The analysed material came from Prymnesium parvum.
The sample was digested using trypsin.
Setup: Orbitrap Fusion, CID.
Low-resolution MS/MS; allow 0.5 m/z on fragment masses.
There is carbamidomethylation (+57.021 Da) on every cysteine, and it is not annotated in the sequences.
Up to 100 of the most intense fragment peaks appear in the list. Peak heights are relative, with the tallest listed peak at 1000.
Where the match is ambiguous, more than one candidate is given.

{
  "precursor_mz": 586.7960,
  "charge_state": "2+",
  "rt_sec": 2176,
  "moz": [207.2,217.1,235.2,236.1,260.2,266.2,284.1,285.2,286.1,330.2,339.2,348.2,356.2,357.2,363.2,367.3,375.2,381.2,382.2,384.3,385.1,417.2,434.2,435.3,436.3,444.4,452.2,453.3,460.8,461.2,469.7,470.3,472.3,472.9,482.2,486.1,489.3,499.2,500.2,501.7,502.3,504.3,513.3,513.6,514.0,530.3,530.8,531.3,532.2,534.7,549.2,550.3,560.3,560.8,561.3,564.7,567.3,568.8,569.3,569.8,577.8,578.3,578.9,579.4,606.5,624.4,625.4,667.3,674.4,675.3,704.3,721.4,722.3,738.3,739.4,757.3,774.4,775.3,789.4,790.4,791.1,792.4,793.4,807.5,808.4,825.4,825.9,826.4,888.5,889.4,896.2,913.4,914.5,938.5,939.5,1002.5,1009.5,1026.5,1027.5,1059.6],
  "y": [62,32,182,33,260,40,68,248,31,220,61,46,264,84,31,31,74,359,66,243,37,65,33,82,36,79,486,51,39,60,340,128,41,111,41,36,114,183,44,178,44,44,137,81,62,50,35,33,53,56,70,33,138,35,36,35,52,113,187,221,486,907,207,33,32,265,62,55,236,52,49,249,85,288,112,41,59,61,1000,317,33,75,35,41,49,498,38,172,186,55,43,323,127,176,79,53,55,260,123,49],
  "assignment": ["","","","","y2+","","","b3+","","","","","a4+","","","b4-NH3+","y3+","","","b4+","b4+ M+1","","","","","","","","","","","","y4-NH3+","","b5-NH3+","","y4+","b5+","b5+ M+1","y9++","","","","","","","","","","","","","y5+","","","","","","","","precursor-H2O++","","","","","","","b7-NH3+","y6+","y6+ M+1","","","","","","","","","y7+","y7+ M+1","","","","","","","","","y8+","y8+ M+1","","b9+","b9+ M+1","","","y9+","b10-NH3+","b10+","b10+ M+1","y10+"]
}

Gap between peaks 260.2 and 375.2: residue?
The gap comes to 115.0. The residue that fits is aspartate (D), residue mass 115.0.

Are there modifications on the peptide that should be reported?
None.

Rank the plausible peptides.
LGNVDNANDIK [99%]

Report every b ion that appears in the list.
b3, b4, b5, b9 and b10.